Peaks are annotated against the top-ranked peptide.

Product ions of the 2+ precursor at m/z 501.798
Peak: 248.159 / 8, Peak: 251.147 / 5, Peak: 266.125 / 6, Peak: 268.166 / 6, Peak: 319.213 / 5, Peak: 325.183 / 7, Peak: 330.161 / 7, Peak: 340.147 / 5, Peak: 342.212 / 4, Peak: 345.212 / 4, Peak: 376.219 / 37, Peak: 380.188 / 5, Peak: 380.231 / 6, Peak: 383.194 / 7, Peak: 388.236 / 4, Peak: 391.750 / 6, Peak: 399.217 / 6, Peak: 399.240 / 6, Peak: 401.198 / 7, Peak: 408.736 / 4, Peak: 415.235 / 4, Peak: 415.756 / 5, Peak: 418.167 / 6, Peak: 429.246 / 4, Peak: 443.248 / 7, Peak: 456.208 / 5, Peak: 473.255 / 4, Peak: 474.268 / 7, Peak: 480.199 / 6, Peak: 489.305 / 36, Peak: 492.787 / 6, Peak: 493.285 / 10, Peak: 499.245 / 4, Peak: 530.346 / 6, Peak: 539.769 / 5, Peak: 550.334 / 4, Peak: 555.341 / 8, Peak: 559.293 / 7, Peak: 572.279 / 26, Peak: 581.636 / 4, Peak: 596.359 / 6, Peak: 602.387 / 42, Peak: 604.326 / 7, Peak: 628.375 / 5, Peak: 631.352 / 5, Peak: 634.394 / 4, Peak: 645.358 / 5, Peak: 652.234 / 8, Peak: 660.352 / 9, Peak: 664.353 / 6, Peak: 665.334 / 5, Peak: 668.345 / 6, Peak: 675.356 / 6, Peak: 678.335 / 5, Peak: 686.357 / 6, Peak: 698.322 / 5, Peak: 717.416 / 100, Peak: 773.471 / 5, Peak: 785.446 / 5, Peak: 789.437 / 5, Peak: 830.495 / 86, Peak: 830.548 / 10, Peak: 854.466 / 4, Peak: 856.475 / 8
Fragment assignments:
y2: 248.159
y4: 376.219
y5: 489.305
y6: 602.387
y7: 717.416
y8: 830.495
y8 2+: 415.756
b4: 401.198
b9: 856.475
b3-H2O: 268.166
b4-H2O: 383.194
p-H2O 2+: 492.787
p-NH3 2+: 493.285
internal TLDL: 443.248
Suggested sequence: ATLDLLGATK
P(correct): 0.99
Other contenders: n/a
PTMs: none
Molecular formula: C44H79N11O15
Theoretical neutral mass: 1001.5757 Da
Matched intensity: 55%
Cleavages seen: 7 of 9
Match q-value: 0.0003
Measured neutral mass: 1001.581 Da

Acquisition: Taxon: Phocaeicola dorei CL02T00C15. The digestion used trypsin. These spectra were measured on timsTOF Pro.